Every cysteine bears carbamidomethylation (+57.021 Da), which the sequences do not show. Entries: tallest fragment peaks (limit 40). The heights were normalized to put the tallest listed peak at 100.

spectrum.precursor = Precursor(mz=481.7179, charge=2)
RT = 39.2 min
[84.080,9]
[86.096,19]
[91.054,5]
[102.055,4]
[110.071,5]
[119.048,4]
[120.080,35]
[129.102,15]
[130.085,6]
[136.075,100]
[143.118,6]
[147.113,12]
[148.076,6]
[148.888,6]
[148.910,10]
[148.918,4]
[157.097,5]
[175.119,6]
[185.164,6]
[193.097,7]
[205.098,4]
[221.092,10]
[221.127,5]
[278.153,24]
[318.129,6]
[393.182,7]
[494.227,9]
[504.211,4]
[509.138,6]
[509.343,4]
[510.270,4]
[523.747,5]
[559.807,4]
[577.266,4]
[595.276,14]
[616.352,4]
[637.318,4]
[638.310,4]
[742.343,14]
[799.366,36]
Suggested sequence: YGFTTDMK [very strong, 99%]
Chemical formula: C43H63N9O14S
Monoisotopic mass: 961.4215 Da
Precursor error: -0.3 ppm
Intensity explained: 71%
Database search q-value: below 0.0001
Residues whose order the peaks leave open: none
Fragment matches:
84.080,immonium K-NH3
120.080,immonium F
129.102,y(1)-H2O
130.085,y(1)-NH3
136.075,immonium Y
147.113,y(1)
193.097,a(2)
205.098,int(GF)
221.092,b(2)
278.153,y(2)
318.129,int(TTD)
393.182,y(3)
494.227,y(4)
577.266,y(5)-H2O
595.276,y(5)
742.343,y(6)
799.366,y(7)

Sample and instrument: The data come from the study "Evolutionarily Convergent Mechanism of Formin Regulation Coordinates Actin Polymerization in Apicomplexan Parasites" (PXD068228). This one is from Toxoplasma gondii ME49. Conditions of this sample: strain: ME49; extract: in-gel tryptic digest. enzyme=trypsin. These spectra were measured on Orbitrap Eclipse.